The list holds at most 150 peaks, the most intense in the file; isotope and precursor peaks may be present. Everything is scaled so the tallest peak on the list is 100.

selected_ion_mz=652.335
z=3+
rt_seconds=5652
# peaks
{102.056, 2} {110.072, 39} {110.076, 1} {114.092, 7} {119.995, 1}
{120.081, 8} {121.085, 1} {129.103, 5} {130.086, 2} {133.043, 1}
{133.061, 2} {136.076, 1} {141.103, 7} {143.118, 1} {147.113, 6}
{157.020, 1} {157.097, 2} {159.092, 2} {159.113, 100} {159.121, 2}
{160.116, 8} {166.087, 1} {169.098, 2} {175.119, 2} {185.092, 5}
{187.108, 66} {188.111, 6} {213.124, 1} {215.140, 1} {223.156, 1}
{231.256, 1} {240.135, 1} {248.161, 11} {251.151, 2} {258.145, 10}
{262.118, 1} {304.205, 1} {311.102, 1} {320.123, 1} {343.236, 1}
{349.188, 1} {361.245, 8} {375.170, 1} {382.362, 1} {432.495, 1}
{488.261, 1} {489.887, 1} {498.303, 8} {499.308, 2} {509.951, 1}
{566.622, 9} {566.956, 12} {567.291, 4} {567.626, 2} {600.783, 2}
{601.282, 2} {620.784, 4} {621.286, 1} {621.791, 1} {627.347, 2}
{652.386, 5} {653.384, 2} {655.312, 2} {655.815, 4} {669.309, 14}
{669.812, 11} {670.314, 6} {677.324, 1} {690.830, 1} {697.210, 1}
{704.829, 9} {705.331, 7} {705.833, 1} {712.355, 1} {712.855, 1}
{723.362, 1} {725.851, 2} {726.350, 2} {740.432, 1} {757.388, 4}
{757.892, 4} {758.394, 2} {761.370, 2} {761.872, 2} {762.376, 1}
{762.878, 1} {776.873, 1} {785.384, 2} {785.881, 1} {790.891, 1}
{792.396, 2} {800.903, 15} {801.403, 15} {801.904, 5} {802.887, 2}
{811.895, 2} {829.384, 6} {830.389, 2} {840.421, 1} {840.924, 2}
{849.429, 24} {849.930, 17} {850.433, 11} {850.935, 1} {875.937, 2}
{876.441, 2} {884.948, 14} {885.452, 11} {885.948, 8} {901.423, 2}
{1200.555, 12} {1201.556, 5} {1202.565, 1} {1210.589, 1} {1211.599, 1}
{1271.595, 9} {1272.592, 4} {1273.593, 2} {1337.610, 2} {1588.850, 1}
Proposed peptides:
- SVAPSFRPEDELEHLTK (0.99)
Chemical formula: C86H135N23O29
Explained intensity: 71%
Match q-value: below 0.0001
Protein match: Lipoma-preferred partner (LPP, Q93052)
Protein positions: 382-398
Observed mass: 1953.983 Da
Order not fixed by the main ion series: S1-V2, F6-R7, P8-E11
Matched peaks: 147.113: y1; 248.161: y2; 361.245: y3; 498.303: y4; 627.347: y5; 740.432: y6; 1210.589: y10; 757.388: y12²⁺; 800.903: y13²⁺; 849.429: y14²⁺; 566.622: y14³⁺; 884.948: y15²⁺; 187.108: b2; 258.145: b3; 129.103: y1-H2O; 130.086: y1-NH3; 343.236: y3-H2O; 792.396: y13-NH3²⁺; 840.421: y14-H2O²⁺; 840.924: y14-NH3²⁺; 875.937: y15-H2O²⁺; 169.098: b2-H2O; 240.135: b3-H2O; 159.113: a2; 157.097: int. PS-CO; 185.092: int. PS; 215.140: int. LT; 223.156: int. HL-CO; 251.151: int. HL; 488.261: int. PSFR; 102.056: imm E; 110.072: imm H; 120.081: imm F; 121.085: imm F 13C; 160.116: a2 13C; 188.111: b2 13C; 499.308: y4 13C; 566.956: y14³⁺ 13C; 567.291: y14³⁺ 13C2; 567.626: y14³⁺ 13C3; 757.892: y12²⁺ 13C; 758.394: y12²⁺ 13C2; 801.403: y13²⁺ 13C; 801.904: y13²⁺ 13C2; 849.930: y14²⁺ 13C; 850.433: y14²⁺ 13C2; 850.935: y14²⁺ 13C3; 876.441: y15-H2O²⁺ 13C; 885.452: y15²⁺ 13C; 885.948: y15²⁺ 13C2; 1211.599: y10 13C

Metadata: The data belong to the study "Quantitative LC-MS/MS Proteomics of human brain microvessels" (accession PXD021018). Taxonomy: Homo sapiens. Sample conditions: material: brain microvessels; extract: tryptic peptides (FASP). enzyme=trypsin. Run on Q Exactive HF, fragmented with HCD.